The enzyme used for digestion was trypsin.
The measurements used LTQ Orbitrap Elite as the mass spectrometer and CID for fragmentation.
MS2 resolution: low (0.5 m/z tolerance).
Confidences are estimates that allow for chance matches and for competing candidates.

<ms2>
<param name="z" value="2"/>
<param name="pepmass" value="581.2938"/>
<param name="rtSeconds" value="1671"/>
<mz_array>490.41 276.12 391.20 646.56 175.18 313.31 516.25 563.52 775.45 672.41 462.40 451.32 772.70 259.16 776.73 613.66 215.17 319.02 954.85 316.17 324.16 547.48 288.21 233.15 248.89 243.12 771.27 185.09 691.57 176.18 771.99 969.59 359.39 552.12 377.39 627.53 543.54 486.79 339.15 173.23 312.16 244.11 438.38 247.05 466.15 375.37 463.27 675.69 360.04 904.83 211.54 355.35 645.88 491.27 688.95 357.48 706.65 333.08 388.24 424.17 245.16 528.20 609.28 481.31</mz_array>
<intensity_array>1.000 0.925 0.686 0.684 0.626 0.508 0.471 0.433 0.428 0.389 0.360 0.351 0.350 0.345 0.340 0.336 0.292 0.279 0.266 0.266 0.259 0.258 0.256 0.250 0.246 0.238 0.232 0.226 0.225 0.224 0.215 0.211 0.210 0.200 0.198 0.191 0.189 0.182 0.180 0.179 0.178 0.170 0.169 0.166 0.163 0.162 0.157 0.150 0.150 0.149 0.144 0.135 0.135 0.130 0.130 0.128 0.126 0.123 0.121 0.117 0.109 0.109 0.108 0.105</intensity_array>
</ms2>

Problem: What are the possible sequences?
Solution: GSLEEGVVDTR, probability 0.99

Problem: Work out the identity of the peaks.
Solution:
y1: 175.18
y2: 276.12
y3: 391.20
y4: 490.41
y6: 646.56
y7: 775.45
y7^2: 388.24
b5: 516.25
b7: 672.41
y2-NH3: 259.16
b10-H2O: 969.59
y4+i: 491.27

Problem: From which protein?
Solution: Protein MENT (Ment, Q569E4), residues 113 to 123; number of other genes with the same peptide: 1.

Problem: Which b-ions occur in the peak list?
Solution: b5 and b7.

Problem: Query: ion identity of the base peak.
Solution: The ion observed at m/z 490.41 is y4. It represents the last 4 residues (VDTR), charge 1+.

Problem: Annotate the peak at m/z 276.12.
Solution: m/z 276.12 is identified as y2, representing the last 2 residues (TR), charge 1+.